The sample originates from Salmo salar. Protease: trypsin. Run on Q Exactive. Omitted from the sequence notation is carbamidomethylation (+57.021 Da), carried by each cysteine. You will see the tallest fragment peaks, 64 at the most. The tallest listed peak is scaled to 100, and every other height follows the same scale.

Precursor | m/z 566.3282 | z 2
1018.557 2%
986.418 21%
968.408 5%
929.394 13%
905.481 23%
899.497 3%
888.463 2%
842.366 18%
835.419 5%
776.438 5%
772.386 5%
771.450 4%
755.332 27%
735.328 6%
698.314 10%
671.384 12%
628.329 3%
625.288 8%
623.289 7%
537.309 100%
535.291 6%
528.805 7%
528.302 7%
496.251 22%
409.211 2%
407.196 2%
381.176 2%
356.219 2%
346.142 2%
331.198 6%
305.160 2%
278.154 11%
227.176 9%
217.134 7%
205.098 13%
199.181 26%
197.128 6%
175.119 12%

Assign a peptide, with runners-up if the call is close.
IIELQKEMK - 99%

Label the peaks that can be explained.
199.181 (a2), 227.176 (b2), 278.154 (y2), 356.219 (b3), 407.196 (y3), 535.291 (y4), 776.438 (y6), 905.481 (y7), 1018.557 (y8)

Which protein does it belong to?
Leucine-rich repeat-containing protein DDB_G0290503 isoform X1 (LOC106569441, A0ABM3CUI0), residues 1995 to 2003.

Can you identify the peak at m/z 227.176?
The peak at m/z 227.176 is b2: the first 2 residues (II), charge 1+.